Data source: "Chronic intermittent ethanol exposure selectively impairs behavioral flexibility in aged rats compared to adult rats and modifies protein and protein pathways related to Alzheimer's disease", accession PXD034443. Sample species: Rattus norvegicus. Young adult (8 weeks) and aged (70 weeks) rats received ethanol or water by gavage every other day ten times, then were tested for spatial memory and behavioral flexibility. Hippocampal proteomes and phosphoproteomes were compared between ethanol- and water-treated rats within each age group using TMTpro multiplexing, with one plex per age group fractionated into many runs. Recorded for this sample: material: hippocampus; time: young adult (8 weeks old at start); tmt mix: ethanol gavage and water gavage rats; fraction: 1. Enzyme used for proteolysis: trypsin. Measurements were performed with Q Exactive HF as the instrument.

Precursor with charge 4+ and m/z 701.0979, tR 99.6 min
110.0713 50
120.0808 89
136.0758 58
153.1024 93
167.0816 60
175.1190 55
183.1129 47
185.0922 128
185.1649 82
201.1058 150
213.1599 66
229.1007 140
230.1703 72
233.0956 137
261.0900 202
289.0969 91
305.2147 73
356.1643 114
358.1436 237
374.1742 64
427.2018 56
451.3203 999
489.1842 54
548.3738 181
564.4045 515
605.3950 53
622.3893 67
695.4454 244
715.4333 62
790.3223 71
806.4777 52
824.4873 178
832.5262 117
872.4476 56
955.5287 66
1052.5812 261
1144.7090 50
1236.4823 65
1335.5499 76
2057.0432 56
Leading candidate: EMLAGC(cam)GAGTC(cam)QVIVTTPMEMLK(tmtpro) [secure]
PTMs: carbamidomethylation on C6, carbamidomethylation on C11 and a TMTpro tag on K23; Calculated mass: 2800.3626 Da; Precursor error: -0.0 ppm; Intensity explained: 76%; Bonds covered: 11 of 22; Source protein: Mitochondrial glutamate carrier 1 (Slc25a22, A0A0G2K5L2); Protein positions: 106-128; Species: Rattus norvegicus; Neutral mass: 2800.362 Da
Annotated peaks: 185.16: VI-CO internal, 201.11: PM-CO internal, 213.16: VI internal, 229.10: PM internal, 233.10: a2, 261.09: b2, 289.10: C(cam)Q internal, 305.21: cleaved tag, 356.16: b3-H2O, 358.14: PME internal, 374.17: b3, 427.20: b4-H2O, 451.32: y1, 489.18: PMEM internal, 564.40: y2, 695.45: y3, 790.32: b8, 806.48: y4-H2O, 824.49: y4, 955.53: y5, 1052.58: y6, 1236.48: b12, 1335.55: b13